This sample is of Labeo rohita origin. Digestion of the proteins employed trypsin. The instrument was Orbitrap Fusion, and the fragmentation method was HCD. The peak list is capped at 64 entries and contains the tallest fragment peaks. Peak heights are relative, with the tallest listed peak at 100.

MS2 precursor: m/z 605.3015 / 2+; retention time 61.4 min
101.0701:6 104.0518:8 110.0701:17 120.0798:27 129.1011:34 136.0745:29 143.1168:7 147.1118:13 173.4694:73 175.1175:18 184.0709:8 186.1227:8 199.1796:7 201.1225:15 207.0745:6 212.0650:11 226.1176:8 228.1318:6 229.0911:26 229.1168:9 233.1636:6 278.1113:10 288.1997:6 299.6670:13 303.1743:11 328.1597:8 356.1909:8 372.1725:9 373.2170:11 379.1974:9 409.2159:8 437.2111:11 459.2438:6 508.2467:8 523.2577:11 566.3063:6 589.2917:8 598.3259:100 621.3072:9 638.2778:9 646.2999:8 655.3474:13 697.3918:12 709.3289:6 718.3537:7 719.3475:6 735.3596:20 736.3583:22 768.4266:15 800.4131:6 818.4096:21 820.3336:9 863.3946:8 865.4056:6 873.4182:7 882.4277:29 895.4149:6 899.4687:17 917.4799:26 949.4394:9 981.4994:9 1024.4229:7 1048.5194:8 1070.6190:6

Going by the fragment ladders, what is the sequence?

In neutral form, the 2+ precursor at m/z 605.3015 has a mass of 1208.588 Da.

y series from the C-terminal end, starting value H2O + H+ (19.018):
y1 147.1118: +128.0940 = K
y3 379.1974: +232.0856 = maybe M + T; order not shown
y4 508.2467: +129.0493 = E
y6 735.3596: +227.1129 = maybe L/I + N, or Q + V; order not shown
y7 882.4277: +147.0681 = F
y8 981.4994: +99.0717 = V
Remaining mass between the last y ion and MH+: 228.10 = maybe D + L/I, or E + V, or M + P, or N + N; order not shown

The b series goes from the N-terminus, and its starting value is a proton (1.007):
b2 229.0911: +228.0838 = maybe M + P, or N + N; order not shown
b3 328.1597: +99.0686 = V

From these steps alone: [228.0838]VF[227.1129]E[232.0856]K.

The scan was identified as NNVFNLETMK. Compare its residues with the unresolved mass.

228.0838 Da is NN, whose residues add up to 228.086.
227.1129 Da is NL, whose residues add up to 227.127.
232.0856 Da is TM, whose residues add up to 232.088.
Its calculated mass is 1208.586 Da, and the precursor gives 1208.588.

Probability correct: 0.99
Peak assignments:
147.1118 → y1 +K
379.1974 → y3 +TM
508.2467 → y4 +E
735.3596 → y6 +NL
882.4277 → y7 +F
981.4994 → y8 +V
229.0911 → b2 +NN
328.1597 → b3 +V
129.1011 → y1-H2O
865.4056 → y7-NH3
212.0650 → b2-NH3
104.0518 → immonium M
120.0798 → immonium F
Probable co-eluting peptide: FVHTVAYVMAVPQPTR (3+), giving y1 175.1175, y3 373.2170, y5 598.3259, b6 655.3474, y6 697.3918, y7 768.4266, b7 818.4096, y8 899.4687, b8 917.4799, b9 1048.5194